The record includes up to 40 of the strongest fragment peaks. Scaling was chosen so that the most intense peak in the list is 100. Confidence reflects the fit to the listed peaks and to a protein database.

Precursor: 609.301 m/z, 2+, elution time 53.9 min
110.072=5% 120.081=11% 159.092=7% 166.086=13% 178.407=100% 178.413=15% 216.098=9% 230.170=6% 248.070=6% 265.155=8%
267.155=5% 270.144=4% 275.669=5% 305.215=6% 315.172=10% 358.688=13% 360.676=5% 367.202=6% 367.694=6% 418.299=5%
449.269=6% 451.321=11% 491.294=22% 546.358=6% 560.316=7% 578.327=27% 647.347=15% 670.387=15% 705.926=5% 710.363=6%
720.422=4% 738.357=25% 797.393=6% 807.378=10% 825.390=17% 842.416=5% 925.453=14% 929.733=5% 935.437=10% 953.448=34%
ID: [+304.2071]-WSC[+57.0215]SQVF
Est. probability: 99%
PTMs: a TMTpro tag on the N-terminus and carbamidomethylation on C3 | Chemical formula: C49[13C]7H81N11[15N]2O15S | Monoisotopic mass: 1216.5871 Da | From protein: Coatomer subunit beta' (COPB2, P35606) | Order not fixed by the main ion series: none
Identified fragments:
120.081,imm F
159.092,imm W
166.086,y1
265.155,y2
305.215,intact tag
491.294,b1
560.316,b2-H2O
578.327,b2
710.363,a3
738.357,b3
797.393,a4
807.378,b4-H2O
825.390,b4
925.453,a5
935.437,b5-H2O
953.448,b5

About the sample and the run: Sample origin: Homo sapiens. Experimental condition: strain: HCT116; material: cell lysate; extract: soluble fraction after 48-58 °C heat gradient; multiplexed treatments: water control, O-acetyl-ADP-ribose, ADP-ribose, nicotinamide, NAD, AMP (1 mM each). The proteins underwent trypsin digestion. Run on Orbitrap Fusion Lumos, fragmented with HCD.